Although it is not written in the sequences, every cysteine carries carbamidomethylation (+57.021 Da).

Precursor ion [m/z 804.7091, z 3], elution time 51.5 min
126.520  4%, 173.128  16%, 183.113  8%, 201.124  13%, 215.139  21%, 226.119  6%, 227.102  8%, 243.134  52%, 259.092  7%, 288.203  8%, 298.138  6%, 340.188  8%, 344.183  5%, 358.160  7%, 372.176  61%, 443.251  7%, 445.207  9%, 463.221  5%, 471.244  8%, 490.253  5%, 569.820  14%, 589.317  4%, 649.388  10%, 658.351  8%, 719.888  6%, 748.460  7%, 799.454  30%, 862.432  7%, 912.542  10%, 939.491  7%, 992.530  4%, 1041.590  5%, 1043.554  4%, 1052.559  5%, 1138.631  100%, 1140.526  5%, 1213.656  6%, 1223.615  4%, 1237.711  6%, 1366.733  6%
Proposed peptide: SLNPMFNHTMVYDGFGPTDLR
Confidence: high
Calculated monoisotopic mass: 2411.1038 Da | Mass error: +0.7 ppm | Species: Bos taurus | Residues whose order the peaks leave open: S1-L2, N3-V11, Y12-D13, G14-F15, G16-D19, L20-R21
Assigned peaks:
126.520  4% (n/a), 173.128  16% (a2), 183.113  8% (b2-H2O), 201.124  13% (b2), 215.139  21% (n/a), 226.119  6% (n/a), 227.102  8% (n/a), 243.134  52% (n/a), 259.092  7% (n/a), 288.203  8% (y2), 298.138  6% (b3-NH3), 340.188  8% (n/a), 344.183  5% (n/a), 358.160  7% (n/a), 372.176  61% (n/a), 443.251  7% (n/a), 445.207  9% (n/a), 463.221  5% (n/a), 471.244  8% (n/a), 490.253  5% (n/a), 569.820  14% (n/a), 589.317  4% (n/a), 649.388  10% (n/a), 658.351  8% (y6), 719.888  6% (n/a), 748.460  7% (n/a), 799.454  30% (n/a), 862.432  7% (y8), 912.542  10% (n/a), 939.491  7% (n/a), 992.530  4% (n/a), 1041.590  5% (n/a), 1043.554  4% (n/a), 1052.559  5% (n/a), 1138.631  100% (n/a), 1140.526  5% (y10), 1213.656  6% (n/a), 1223.615  4% (n/a), 1237.711  6% (n/a), 1366.733  6% (n/a)
Likely also present: IEEVPELPLVVEDK (2+, m/z 804.94): 243.13: b2; 372.18: b3; 471.24: b4; 490.25: y4; 589.32: y5; 799.45: y7; 912.54: y8; 1138.63: y10

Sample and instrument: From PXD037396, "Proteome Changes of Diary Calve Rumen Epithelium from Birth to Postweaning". Material from Bos taurus was analysed. Recorded for this sample: strain: Holstein; material: rumen epithelium. Proteolytic enzyme: trypsin. Tandem mass spectra were obtained on Q Exactive HF by means of HCD fragmentation.